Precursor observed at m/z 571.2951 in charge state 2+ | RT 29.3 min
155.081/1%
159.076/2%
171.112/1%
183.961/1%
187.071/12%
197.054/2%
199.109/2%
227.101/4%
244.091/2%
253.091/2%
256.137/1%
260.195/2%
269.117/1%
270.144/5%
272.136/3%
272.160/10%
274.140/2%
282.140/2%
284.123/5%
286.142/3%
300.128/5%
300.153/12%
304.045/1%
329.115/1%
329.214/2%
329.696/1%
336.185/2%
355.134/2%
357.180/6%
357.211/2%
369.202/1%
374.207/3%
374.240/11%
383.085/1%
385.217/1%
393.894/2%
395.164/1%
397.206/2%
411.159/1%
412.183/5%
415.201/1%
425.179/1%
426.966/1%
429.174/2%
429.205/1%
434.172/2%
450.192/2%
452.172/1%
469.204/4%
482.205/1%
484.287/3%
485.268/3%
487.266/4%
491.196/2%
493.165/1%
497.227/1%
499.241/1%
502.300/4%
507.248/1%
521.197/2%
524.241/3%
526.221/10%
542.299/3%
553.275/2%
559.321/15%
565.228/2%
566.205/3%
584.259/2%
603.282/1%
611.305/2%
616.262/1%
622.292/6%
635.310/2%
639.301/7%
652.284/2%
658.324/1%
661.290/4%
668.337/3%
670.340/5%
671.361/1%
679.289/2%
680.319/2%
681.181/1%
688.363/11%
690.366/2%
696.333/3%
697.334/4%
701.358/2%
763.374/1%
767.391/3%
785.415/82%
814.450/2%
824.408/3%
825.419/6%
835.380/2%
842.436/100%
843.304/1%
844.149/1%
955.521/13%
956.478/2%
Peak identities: 260.195 = y2 +IK; 374.240 = y3 +N; 502.300 = y4 +Q; 559.321 = y5 +G; 688.363 = y6 +E; 785.415 = y7 +P; 842.436 = y8 +G; 955.521 = y9 +L; 187.071 = b2 +DA; 300.153 = b3 +L; 357.180 = b4 +G; 357.211 = y3-NH3; 484.287 = y4-H2O; 485.268 = y4-NH3; 542.299 = y5-NH3; 825.419 = y8-NH3; 159.076 = a2; 272.160 = a3; 155.081 = internal-GP; 171.112 = internal-LG; 199.109 = internal-PE-CO; 227.101 = internal-PE; 284.123 = internal-GPE; 300.128 = internal-GQN; 397.206 = internal-LGPE; 412.183 = internal-PEGQ; 429.174 = internal-EGQN
Hits:
1) DALGPEGQNIK - 99%
Precursor error: -1.6 ppm; Cleavages seen: 8 of 10; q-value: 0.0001; Protein: Pyruvate kinase PKLR (Pklr, P12928); Protein positions: 299-309; Observed mass: 1140.576 Da; Order not shown by the fragments: D1-A2, I10-K11

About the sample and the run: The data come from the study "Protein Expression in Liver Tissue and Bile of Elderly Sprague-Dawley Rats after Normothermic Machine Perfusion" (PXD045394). This one is from Rattus norvegicus. The sample: strain: Sprague-Dawley; material: liver tissue. The protease here was trypsin. Data were collected on impact II.